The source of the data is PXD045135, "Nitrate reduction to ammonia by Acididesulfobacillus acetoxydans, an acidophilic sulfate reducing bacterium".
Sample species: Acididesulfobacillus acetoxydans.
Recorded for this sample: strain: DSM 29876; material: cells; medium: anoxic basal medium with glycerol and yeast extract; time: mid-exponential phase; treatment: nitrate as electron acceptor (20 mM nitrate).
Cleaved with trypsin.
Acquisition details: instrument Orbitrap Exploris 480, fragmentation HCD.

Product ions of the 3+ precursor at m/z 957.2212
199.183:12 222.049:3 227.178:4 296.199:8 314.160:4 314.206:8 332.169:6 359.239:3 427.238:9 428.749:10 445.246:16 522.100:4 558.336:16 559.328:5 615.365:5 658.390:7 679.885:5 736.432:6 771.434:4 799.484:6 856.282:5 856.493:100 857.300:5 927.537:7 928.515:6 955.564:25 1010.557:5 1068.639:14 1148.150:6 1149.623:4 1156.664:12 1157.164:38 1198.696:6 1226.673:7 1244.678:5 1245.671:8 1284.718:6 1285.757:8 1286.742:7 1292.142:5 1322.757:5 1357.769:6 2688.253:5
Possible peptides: {"LLSMLPPLHVALAQTSELVPTVAEALR": "probable, 90%"}
PTMs: none; Backbone bonds with an ion: 12 of 26; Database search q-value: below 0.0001; From protein: 5-formyltetrahydrofolate cyclo-ligase-like domain protein (DEACI_1651, A0A8S0W2U0); Species: Acididesulfobacillus acetoxydans; Observed mass: 2868.642 Da; Order taken from the database: P6-L12, A13-T15, S16-E17, P20-T21, A23-E24, A25-R27
Explained peaks: 359.24 y3, 559.33 y5, 658.39 y6, 856.49 y8, 428.75 y8++, 955.56 y9, 1068.64 y10, 1284.72 y12, 1156.66 y22++, 227.18 b2, 314.21 b3, 445.25 b4, 558.34 b5, 1285.76 b12, 1148.15 y22-NH3++, 296.20 b3-H2O, 427.24 b4-H2O, 199.18 a2, 615.37 int PPLHVA